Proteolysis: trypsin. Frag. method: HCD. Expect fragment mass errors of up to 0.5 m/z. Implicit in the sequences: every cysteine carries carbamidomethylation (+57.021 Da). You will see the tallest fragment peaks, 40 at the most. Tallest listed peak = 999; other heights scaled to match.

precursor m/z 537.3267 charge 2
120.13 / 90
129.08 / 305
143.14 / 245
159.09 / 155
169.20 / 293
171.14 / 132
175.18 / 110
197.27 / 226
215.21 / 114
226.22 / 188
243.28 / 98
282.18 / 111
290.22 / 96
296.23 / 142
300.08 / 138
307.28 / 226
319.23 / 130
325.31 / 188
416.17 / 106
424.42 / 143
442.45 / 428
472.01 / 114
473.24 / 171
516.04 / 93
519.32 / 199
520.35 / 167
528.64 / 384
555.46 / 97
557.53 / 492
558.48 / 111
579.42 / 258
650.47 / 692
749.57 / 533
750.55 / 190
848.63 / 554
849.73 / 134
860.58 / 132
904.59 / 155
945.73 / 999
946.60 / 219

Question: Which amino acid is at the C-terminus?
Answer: Residue: arginine (R).

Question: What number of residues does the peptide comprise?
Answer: It contains 10 residues.

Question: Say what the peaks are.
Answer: 945.73 [y9]; 650.47 [y6]; 848.63 [y8]; 749.57 [y7]; 528.64 [prec-H2O²⁺]; 579.42 [y5]; 307.28 [b3-H2O]; 946.60 [y9+i]; 750.55 [y7+i]; 325.31 [b3]; 226.22 [b2]; 424.42 [b4]; 849.73 [y8+i]; 319.23 [y3]; 215.21 [y2-NH3]; 175.18 [y1]; 290.22 [y5²⁺]; 120.13 [immonium F]

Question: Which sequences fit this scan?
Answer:
- KPVVAFISGR | 99%

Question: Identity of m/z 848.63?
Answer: The ion y8 accounts for m/z 848.63: the last 8 residues (VVAFISGR), charge 1+.

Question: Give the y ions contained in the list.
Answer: y1, y3, y5, y6, y7, y8 and y9.